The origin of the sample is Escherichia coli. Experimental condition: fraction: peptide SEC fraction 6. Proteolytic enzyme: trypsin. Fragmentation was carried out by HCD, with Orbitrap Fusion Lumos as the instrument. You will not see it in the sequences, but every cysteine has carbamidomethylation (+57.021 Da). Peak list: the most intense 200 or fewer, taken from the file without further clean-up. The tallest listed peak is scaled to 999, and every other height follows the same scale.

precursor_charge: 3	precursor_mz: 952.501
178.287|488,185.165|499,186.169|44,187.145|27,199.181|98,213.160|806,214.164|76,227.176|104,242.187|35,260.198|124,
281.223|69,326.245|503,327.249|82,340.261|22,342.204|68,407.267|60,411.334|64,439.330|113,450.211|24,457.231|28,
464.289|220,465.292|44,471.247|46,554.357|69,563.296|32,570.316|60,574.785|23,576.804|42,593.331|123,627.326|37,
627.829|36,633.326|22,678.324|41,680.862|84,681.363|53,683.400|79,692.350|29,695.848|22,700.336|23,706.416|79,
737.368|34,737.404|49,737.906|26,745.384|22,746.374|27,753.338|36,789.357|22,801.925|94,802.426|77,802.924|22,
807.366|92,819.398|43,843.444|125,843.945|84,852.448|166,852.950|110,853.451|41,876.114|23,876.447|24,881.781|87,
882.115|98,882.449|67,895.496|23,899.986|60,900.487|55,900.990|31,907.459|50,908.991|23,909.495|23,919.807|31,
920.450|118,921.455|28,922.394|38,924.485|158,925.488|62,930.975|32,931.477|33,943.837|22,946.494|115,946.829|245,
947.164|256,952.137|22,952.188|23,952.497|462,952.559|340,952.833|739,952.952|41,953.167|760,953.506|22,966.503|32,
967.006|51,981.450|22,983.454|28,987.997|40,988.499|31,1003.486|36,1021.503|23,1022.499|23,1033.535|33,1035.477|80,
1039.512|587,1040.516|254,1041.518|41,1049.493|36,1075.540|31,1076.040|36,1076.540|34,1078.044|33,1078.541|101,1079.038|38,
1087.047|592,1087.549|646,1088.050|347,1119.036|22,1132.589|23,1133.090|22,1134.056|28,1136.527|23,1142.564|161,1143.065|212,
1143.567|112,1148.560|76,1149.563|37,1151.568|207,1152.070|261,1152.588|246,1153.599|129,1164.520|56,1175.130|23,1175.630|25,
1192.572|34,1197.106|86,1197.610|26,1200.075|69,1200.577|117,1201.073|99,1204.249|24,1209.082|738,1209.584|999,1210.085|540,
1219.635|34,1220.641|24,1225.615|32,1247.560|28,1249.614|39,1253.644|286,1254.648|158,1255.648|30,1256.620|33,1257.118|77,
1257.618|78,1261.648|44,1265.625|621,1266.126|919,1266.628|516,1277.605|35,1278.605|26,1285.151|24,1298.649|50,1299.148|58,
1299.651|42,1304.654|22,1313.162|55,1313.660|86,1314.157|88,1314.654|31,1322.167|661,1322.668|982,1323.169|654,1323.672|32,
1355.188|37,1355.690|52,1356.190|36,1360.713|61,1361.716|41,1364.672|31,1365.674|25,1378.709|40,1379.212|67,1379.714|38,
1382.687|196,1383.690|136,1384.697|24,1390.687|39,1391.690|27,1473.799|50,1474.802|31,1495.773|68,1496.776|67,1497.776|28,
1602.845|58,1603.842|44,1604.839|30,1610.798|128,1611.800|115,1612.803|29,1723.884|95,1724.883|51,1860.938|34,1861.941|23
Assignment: VLLLDEPTNHLDIETIDW[Dioxidation]LEGFLK
Chance of being right: 0.90
Mods: dioxidation on W18
Formula: C131H203N29O42
Theoretical neutral mass: 2854.4640 Da
Matched intensity: 88%
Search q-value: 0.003
From protein: ATP-binding protein Uup (uup, P43672)
Organism: Escherichia coli
Order not fixed by the main ion series: P7-T8
Peak identities: 185.165 a2; 186.169 a2+i; 199.181 internal-LL-CO; 213.160 b2; 214.164 b2+i; 227.176 internal-LL; 242.187 y2-H2O; 260.198 y2; 326.245 b3; 327.249 b3+i; 340.261 internal-LLL; 342.204 internal-LLD; 407.267 y3; 411.334 a4; 439.330 b4; 450.211 internal-PTNH; 464.289 y4; 465.292 y4+i; 471.247 internal-LLDE; 554.357 b5; 563.296 internal-PTNHL; 576.804 y9^2; 593.331 y5; 627.326 y10^2; 627.829 y10^2+i; 678.324 internal-PTNHLD; 680.862 b12^2; 681.363 b12^2+i; 683.400 b6; 706.416 y6; 737.404 b13^2; 737.906 b13^2+i; 801.925 b14^2; 802.426 b14^2+i; 802.924 b14^2+2i; 843.444 b15-H2O^2; 843.945 b15-H2O^2+i; 852.448 b15^2; 852.950 b15^2+i; 853.451 b15^2+2i; 881.781 y22^3; 882.115 y22^3+i; 882.449 y22^3+2i; 899.986 b16-H2O^2; 900.487 b16-H2O^2+i; 900.990 b16-H2O^2+2i; 907.459 y7-NH3; 908.991 b16^2; 909.495 b16^2+i; 924.485 y7; 925.488 y7+i; 930.975 y15^2; 931.477 y15^2+i; 946.494 p-H2O^3; 946.829 p-NH3^3; 947.164 p-NH3^3+i; 952.497 p^3; 952.833 p^3+i; 953.167 p^3+2i; 953.506 p^3+3i; 966.503 b17^2; 967.006 b17^2+i; 987.997 y16^2; 988.499 y16^2+i; 1021.503 y8-H2O; 1022.499 y8-H2O+i; 1039.512 y8; 1040.516 y8+i; 1041.518 y8+2i; 1075.540 b18^2; 1076.040 b18^2+i; 1076.540 b18^2+2i; 1078.044 y18-H2O^2; 1078.541 y18-NH3^2; 1079.038 y18-NH3^2+i; 1087.047 y18^2; 1087.549 y18^2+i; 1088.050 y18^2+2i; 1142.564 y19-H2O^2; 1143.065 y19-H2O^2+i; 1143.567 y19-H2O^2+2i; 1151.568 y19^2; 1152.070 y19^2+i; 1152.588 y9; 1153.599 y9+i; 1200.075 y20-H2O^2; 1200.577 y20-NH3^2; 1201.073 y20-NH3^2+i; 1209.082 y20^2; 1209.584 y20^2+i; 1210.085 y20^2+2i; 1253.644 y10; 1254.648 y10+i; 1255.648 y10+2i; 1256.620 y21-H2O^2; 1257.118 y21-NH3^2; 1257.618 y21-NH3^2+i; 1265.625 y21^2; 1266.126 y21^2+i; 1266.628 y21^2+2i; 1298.649 b22^2; 1299.148 b22^2+i; 1299.651 b22^2+2i; 1313.162 y22-H2O^2; 1313.660 y22-H2O^2+i; 1314.157 y22-H2O^2+2i; 1314.654 y22-H2O^2+3i; 1322.167 y22^2; 1322.668 y22^2+i; 1323.169 y22^2+2i; 1323.672 y22^2+3i; 1355.188 b23^2; 1355.690 b23^2+i; 1356.190 b23^2+2i; 1360.713 b12; 1361.716 b12+i; 1364.672 y11-H2O; 1365.674 y11-H2O+i; 1378.709 y23^2; 1379.212 y23^2+i; 1379.714 y23^2+2i; 1382.687 y11; 1383.690 y11+i; 1384.697 y11+2i; 1473.799 b13; 1474.802 b13+i; 1495.773 y12; 1496.776 y12+i; 1497.776 y12+2i; 1602.845 b14; 1603.842 b14+i; 1604.839 b14+2i; 1610.798 y13; 1611.800 y13+i; 1612.803 y13+2i; 1723.884 y14; 1724.883 y14+i; 1860.938 y15; 1861.941 y15+i